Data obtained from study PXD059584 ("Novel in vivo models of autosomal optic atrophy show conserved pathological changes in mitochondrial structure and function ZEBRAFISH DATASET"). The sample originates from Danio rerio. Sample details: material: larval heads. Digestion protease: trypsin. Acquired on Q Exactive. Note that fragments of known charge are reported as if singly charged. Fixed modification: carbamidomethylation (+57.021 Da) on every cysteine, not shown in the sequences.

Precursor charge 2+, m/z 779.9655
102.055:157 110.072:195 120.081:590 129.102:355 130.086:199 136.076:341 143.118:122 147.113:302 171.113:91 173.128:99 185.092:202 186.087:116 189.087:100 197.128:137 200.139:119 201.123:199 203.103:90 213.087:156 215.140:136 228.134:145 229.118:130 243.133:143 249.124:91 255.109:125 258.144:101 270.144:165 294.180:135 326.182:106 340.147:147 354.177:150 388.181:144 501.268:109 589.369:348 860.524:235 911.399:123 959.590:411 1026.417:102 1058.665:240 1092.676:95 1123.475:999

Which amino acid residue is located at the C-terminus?
Lysine (K).

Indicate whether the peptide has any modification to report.
The answer is no.

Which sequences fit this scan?
TTANLVVSALPVVFK
Confidence in the match: almost certain
Other possibilities: none close

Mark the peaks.
F immonium 120.081 | y9 959.590 | y1-H2O 129.102 | y5 589.369 | y1 147.113 | y10 1058.665 | y8 860.524 | b2-H2O 185.092 | y1-NH3 130.086 | b4 388.181 | y2 294.180 | b5 501.268 | VSA internal 258.144 | b2 203.103

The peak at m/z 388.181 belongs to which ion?
m/z 388.181 is assigned as b4, that is, the first 4 residues (TTAN), charge 1+.

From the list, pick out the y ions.
y1, y2, y5, y8, y9 and y10.

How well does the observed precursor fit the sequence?
The deviation from the calculated m/z of 779.9638 is +2.2 ppm.